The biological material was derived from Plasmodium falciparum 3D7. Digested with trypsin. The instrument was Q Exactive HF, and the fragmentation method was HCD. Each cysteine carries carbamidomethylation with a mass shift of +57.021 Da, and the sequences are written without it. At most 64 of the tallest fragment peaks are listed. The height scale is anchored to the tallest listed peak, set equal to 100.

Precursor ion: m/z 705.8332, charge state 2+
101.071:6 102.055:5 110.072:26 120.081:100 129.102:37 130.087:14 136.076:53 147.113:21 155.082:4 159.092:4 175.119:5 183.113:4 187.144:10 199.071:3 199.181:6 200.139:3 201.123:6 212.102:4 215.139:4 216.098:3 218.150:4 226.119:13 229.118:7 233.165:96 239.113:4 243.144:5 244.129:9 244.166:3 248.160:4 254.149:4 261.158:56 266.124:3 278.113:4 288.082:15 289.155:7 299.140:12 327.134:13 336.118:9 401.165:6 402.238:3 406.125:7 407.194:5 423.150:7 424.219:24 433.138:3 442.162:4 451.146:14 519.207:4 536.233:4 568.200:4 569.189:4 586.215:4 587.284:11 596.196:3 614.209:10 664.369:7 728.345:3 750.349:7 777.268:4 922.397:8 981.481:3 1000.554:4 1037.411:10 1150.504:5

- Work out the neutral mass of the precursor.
  Applying (m/z − 1.00728) × 2 yields 1409.652 Da.

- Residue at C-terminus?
  K, that is, lysine.

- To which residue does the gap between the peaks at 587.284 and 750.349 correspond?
  The two peaks differ by 163.065; this matches tyrosine (Y), residue mass 163.063.

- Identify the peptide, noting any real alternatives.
  IFIDGDYYYNK
Assignment confidence: 0.99
Also possible: none

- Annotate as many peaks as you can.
    120.081 immonium F
  129.102 y1-H2O
  130.087 y1-NH3
  136.076 immonium Y
  147.113 y1
  201.123 int(ID-CO)
  229.118 int(ID)
  233.165 a2
  243.144 y2-H2O
  244.129 y2-NH3
  261.158 b2
  278.113 int(YN)
  288.082 int(DGD)
  299.140 int(YY-CO)
  327.134 int(YY)
  336.118 int(GDY)
  401.165 int(IDGD)
  407.194 y3-NH3
  424.219 y3
  442.162 int(DYY)
  451.146 int(DGDY)
  519.207 y8 2+
  587.284 y4
  750.349 y5
  922.397 y7
  1037.411 y8
  1150.504 b9

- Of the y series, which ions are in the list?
  y1, y3, y4, y5, y7 and y8.

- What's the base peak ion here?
  Assignment for m/z 120.081: immonium F, i.e. the immonium ion of phenylalanine.

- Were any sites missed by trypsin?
  No.